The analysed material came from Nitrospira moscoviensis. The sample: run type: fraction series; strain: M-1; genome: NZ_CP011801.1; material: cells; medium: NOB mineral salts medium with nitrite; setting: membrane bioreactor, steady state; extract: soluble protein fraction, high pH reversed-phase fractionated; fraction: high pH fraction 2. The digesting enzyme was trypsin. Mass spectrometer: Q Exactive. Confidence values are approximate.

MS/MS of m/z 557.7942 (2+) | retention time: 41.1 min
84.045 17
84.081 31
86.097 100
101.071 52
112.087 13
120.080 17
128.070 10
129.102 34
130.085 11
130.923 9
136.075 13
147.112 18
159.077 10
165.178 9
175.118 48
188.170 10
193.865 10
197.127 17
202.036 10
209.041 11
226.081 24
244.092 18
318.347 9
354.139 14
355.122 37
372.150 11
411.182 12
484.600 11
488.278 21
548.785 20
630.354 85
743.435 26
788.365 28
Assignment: QDQIAAALER, 99%
Mods: none | Molecular formula: C46H79N15O17 | Calculated mass: 1113.5778 Da | Explained intensity: 63% | Bond coverage: 5 of 9 | Protein's organism: Nitrospira moscoviensis | Neutral mass: 1113.574 Da | Order not fixed by the main ion series: Q1-D2, A7-E9
Ions assigned:
mz,ion
84.05,imm. E-H2O
86.10,imm. L/I
101.07,a1
112.09,imm. R-NH3
175.12,y1
226.08,b2-H2O
244.09,b2
354.14,b3-H2O
355.12,b3-NH3
372.15,b3
488.28,y4
548.79,precursor-H2O^2
630.35,y6
743.44,y7